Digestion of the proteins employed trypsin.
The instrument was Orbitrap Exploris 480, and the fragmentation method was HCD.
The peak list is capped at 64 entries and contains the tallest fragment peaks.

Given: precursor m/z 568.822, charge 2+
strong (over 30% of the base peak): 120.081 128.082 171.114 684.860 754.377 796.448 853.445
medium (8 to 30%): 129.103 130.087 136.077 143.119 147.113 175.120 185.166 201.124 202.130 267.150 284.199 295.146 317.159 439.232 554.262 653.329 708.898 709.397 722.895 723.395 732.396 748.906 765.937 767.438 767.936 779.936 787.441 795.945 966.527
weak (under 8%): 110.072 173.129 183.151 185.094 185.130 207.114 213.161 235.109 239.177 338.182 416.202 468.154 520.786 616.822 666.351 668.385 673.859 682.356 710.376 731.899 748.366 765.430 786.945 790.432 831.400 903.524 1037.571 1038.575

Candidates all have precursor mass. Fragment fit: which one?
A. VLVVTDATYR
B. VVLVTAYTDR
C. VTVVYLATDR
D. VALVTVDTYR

D fits best. The b and y ions that match come to 5 for A, 3 for B, 3 for C and 11 for D.

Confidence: near certain
Peak assignments:
  136.077 immonium Y
  143.119 a2
  171.114 b2
  175.120 y1
  284.199 b3
  338.182 y2
  439.232 y3
  554.262 y4
  653.329 y5
  754.377 y6
  853.445 y7
  966.527 y8
  1037.571 y9
  1038.575 y9 13C